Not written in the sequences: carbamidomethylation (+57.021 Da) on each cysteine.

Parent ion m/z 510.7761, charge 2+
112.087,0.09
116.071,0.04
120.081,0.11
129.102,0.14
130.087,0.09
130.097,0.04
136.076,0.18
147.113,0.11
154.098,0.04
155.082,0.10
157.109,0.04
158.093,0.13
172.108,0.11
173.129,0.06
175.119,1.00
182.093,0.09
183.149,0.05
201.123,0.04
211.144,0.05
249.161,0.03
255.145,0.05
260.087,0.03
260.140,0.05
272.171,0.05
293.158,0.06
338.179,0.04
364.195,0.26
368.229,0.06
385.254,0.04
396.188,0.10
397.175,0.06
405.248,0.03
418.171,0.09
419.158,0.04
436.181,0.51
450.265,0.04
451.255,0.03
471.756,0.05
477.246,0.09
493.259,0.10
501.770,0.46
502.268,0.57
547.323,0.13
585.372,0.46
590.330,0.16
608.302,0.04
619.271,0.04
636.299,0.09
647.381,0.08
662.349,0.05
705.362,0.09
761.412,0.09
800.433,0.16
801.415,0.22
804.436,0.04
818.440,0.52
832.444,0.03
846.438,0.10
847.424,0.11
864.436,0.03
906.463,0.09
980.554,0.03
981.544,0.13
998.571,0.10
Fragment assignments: none made
Proposed sequence: not identified

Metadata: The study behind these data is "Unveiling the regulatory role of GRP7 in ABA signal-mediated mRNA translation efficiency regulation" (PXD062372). Sample source (organism): Arabidopsis thaliana. Conditions of this sample: material: seedlings, 3 days old; strain: Col-0; genotype: pACTIN2::FLAG-eL18y transgenic; extract: anti-FLAG immunoprecipitate; method: in-gel digest, nanoLC-MS/MS Q Exactive. The protease used was trypsin. Tandem mass spectra were obtained by HCD.